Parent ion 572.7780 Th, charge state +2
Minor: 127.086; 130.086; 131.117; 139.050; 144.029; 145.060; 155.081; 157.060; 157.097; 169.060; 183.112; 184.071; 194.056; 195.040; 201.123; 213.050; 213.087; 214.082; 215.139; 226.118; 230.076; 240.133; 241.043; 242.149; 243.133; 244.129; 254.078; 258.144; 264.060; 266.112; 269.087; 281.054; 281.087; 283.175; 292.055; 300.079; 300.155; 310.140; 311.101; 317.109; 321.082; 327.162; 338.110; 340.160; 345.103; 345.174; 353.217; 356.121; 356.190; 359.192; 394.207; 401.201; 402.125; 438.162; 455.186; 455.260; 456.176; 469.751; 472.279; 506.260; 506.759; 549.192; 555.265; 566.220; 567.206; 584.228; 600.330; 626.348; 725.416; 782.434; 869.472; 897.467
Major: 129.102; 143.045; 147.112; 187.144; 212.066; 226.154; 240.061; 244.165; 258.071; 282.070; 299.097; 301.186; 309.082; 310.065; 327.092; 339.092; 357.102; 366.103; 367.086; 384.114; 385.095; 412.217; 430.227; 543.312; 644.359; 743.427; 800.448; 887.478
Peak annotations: {"147.112": "y1", "244.165": "y2", "301.186": "y3", "430.227": "y4", "543.312": "y5", "644.359": "y6", "743.427": "y7", "800.448": "y8", "887.478": "y9", "144.029": "b1", "258.071": "b2", "345.103": "b3", "402.125": "b4", "129.102": "y1-18", "130.086": "y1-17", "226.154": "y2-18", "283.175": "y3-18", "412.217": "y4-18", "626.348": "y6-18", "725.416": "y7-18", "782.434": "y8-18", "869.472": "y9-18", "240.061": "b2-18", "241.043": "b2-17", "327.092": "b3-18", "384.114": "b4-18", "385.095": "b4-17", "584.228": "b6-18", "230.076": "a2", "317.109": "a3", "127.086": "int GP-28", "145.060": "int SG", "155.081": "int GP", "157.097": "int GV", "183.112": "int VT-18", "187.144": "int TL-28", "201.123": "int VT", "215.139": "int TL", "226.118": "int SGV-18", "240.133": "int GVT-18", "243.133": "int LE", "244.129": "int SGV", "258.144": "int GVT", "300.155": "int LEG", "345.174": "int SGVT", "401.201": "int TLEG"}
Candidate: (fo)-DNSGVTLEGPK
Posterior probability: 0.90
PTMs: formylation on the N-terminus; Chemical formula: C47H77N13O20; Calculated monoisotopic mass: 1143.5408 Da; Intensity explained: 72%; Backbone bonds with an ion: 10 of 10; Measured neutral mass: 1143.541 Da; Order not shown by the fragments: none

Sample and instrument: The analysed material came from Arabidopsis thaliana. Sample conditions: material: recombinant GST-RCD1 protein; treatment: in vitro kinase assay with GST-PPK1; extract: TiO2 phosphopeptide enrichment. Digested with trypsin. Instrument used: Q Exactive HF. Fragmentation used: HCD.